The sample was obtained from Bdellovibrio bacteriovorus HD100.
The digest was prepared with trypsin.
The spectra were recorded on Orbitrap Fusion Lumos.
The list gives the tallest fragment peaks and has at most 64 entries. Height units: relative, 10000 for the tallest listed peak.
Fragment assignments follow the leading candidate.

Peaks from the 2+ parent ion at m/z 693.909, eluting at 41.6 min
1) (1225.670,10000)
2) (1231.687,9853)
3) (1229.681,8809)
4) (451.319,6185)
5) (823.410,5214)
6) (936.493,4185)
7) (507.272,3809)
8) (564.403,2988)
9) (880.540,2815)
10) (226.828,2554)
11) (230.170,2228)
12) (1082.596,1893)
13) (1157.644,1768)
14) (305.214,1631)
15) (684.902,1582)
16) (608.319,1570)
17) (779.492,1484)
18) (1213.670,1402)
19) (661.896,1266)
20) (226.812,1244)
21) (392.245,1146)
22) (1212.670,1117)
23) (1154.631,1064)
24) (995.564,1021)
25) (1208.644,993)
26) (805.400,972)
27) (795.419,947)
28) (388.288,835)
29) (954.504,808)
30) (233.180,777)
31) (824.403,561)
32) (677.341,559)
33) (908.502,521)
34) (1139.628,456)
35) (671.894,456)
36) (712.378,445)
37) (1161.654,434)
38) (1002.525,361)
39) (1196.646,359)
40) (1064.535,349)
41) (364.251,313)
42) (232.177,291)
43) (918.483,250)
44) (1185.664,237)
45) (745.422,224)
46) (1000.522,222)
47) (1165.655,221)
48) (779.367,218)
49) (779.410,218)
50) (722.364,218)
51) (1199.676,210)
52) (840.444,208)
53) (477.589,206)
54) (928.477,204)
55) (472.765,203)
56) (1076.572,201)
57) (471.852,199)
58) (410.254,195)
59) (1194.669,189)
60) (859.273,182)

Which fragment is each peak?
ion	m/z
y1 +K(tmtpro)	451.319
y2 +L	564.403
y4 +SQ	779.492
y5 +T	880.540
y6 +D	995.564
b1 +(tmtpro)-S	392.245
b2 +D	507.272
b3 +T	608.319
b5 +SQ	823.410
b6 +L	936.493
b4-H2O	677.341
b5-H2O	805.400
b6-H2O	918.483
a1	364.251
a5	795.419
a6	908.502
precursor-H2O 2+	684.902
whole tag	305.214

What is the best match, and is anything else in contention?
(tmtpro)-SDTSQLK(tmtpro)
Certainty: 0.95

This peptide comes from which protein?
Putative transcriptional regulator (Bd3060, Q6MIT8), residues 2 to 8.